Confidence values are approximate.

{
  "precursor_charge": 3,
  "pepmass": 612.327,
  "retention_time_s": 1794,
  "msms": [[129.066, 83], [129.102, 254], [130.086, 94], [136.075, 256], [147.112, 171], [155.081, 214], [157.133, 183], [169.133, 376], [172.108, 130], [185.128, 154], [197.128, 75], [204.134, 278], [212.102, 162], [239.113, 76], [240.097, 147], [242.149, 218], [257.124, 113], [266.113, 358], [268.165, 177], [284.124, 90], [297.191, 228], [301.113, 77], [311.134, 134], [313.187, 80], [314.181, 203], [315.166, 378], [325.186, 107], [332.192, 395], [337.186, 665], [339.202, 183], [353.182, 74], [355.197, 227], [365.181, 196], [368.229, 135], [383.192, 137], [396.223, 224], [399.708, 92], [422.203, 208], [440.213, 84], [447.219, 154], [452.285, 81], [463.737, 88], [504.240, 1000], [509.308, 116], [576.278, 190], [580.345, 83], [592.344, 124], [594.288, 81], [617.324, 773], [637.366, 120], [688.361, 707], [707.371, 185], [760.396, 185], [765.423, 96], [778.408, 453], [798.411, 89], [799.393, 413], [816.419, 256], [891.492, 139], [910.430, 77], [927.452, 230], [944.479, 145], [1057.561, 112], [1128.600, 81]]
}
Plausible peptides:
  EGPVGPGLALQQALGDQGK - near certain
Mods: none
Molecular formula: C79H131N23O27
Theoretical neutral mass: 1833.9585 Da
Explained intensity: 80%
Bond coverage: 15 of 18
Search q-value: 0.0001
Protein's organism: Coprothermobacter proteolyticus
Explained peaks:
y1: 147.112
y2: 204.134
y3: 332.192
y4: 447.219
y5: 504.240
y6: 617.324
y7: 688.361
y8: 816.419
y9: 944.479
y10: 1057.561
y11: 1128.600
b3: 284.124
b4: 383.192
b5: 440.213
b7: 594.288
b8: 707.371
b9: 778.408
b10: 891.492
y1-H2O: 129.102
y1-NH3: 130.086
y3-H2O: 314.181
y3-NH3: 315.166
y8-H2O: 798.411
y8-NH3: 799.393
y8-H2O^2: 399.708
y9-NH3: 927.452
y9-H2O^2: 463.737
b3-H2O: 266.113
b4-H2O: 365.181
b5-H2O: 422.203
b7-H2O: 576.278
b9-H2O: 760.396
a4: 355.197
int GP: 155.081
int LA-CO: 157.133
int PV-CO: 169.133
int LA: 185.128
int PV: 197.128
int GPG: 212.102
int LQ: 242.149
int QQ: 257.124
int PGL: 268.165
int GDQ: 301.113
int ALQ: 313.187
int GPGL: 325.186
int PGLA: 339.202
int PGLAL: 452.285
int PGLALQ: 580.345

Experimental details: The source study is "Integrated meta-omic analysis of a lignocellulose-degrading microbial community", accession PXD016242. Proteins were digested with trypsin. Tandem mass spectra were obtained on Q Exactive by means of HCD fragmentation.